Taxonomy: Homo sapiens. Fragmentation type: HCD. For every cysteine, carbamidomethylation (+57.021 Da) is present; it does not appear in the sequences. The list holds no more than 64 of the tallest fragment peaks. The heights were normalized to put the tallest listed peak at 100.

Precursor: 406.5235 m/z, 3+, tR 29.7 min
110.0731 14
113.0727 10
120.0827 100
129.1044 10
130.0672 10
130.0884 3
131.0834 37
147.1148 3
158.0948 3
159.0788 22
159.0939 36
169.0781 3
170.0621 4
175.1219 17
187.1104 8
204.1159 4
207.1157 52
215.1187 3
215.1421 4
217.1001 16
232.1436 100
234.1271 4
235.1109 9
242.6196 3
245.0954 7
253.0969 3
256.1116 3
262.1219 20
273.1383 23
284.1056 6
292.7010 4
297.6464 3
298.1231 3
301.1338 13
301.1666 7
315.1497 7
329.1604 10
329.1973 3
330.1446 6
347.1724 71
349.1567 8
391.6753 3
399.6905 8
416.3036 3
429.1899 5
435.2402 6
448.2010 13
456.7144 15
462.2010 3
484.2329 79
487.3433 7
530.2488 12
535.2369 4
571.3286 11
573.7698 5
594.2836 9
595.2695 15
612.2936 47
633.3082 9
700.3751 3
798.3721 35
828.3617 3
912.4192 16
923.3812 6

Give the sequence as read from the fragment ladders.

The precursor m/z of 406.5235 at charge 3+ translates to a neutral mass of 1216.549 Da.

y-ion ladder, read starting at the C-terminus, from H2O plus a proton (19.018):
y1 175.1219: +156.1041 = R
y2 232.1436: +57.0217 = G
y3 347.1724: +115.0288 = perhaps D
y4 484.2329: +137.0605 = H
y5 612.2936: +128.0607 = Q
y6 798.3721: +186.0785 = W
y7 912.4192: +114.0471 = N
From: last y ion; to: whole peptide (MH+); difference: 305.14 = an unassigned stretch

Putting the steps together: <305.14>NWQH<115.0288>GR. This is not a full sequence.

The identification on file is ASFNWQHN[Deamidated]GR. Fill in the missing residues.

305.14 = ASF (calculated 305.138)
115.0288 = N[Deamidated] (calculated 115.027)
Peptide mass: 1216.537 Da (calculated).

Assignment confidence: 0.99
Identified fragments:
110.0731: immonium H
120.0827: immonium F
131.0834: a(2)
158.0948: y(1)-NH3
159.0788: b(2)
159.0939: immonium W
175.1219: y(1)
207.1157: SF-CO internal
215.1187: y(2)-NH3
217.1001: SF-H2O internal
232.1436: y(2)
234.1271: FN-CO internal
235.1109: SF internal
242.6196: y(4)++
253.0969: HN[Deamidated] internal
262.1219: FN internal
273.1383: NW-CO internal
301.1338: NW internal
315.1497: WQ internal
329.1604: y(3)-H2O
330.1446: y(3)-NH3
347.1724: y(3)
349.1567: SFN internal
399.6905: y(6)++
448.2010: y(7)-NH3++
456.7144: y(7)++
484.2329: y(4)
530.2488: y(8)++
535.2369: SFNW internal
573.7698: y(9)++
595.2695: y(5)-NH3
612.2936: y(5)
798.3721: y(6)
912.4192: y(7)